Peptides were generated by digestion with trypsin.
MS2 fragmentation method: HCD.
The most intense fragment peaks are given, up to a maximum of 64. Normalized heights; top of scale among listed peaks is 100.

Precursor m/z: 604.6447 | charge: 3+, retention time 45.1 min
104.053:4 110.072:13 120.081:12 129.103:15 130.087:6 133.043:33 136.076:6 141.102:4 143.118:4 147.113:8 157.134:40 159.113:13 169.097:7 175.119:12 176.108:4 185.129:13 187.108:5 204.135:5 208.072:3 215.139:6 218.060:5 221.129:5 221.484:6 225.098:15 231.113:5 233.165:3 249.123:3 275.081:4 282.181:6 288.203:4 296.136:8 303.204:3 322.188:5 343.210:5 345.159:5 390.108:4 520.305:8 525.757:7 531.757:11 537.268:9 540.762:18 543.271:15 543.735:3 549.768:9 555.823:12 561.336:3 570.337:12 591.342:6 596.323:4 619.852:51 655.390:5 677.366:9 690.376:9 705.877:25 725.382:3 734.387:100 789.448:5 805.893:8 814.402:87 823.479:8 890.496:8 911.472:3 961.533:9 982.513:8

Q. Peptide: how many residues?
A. The peptide is 19 residues long.

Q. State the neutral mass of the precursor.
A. 1810.912 Da, which is the difference m/z − 1.00728 multiplied by 3.

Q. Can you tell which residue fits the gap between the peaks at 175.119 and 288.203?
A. The gap equals 113.084 and corresponds to leucine or isoleucine (L/I), which has a residue mass of 113.084.

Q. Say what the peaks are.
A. 133.043 [imm. C(cam)] | 157.134 [a2] | 175.119 [y1] | 185.129 [b2] | 218.060 [internal C(+57.02)G] | 275.081 [internal C(+57.02)GG] | 288.203 [y2] | 345.159 [b3] | 390.108 [internal C(+57.02)GGD] | 520.305 [y10^2] | 543.271 [y17^3] | 555.823 [y11^2] | 570.337 [y6] | 591.342 [y12^2] | 619.852 [y13^2] | 677.366 [y14^2] | 705.877 [y15^2] | 725.382 [y16-H2O^2] | 734.387 [y16^2] | 805.893 [y17-NH3^2] | 814.402 [y17^2]

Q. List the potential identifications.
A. ALC(+57.02)GGDGAAALREPGAGLR
Match probability: 99%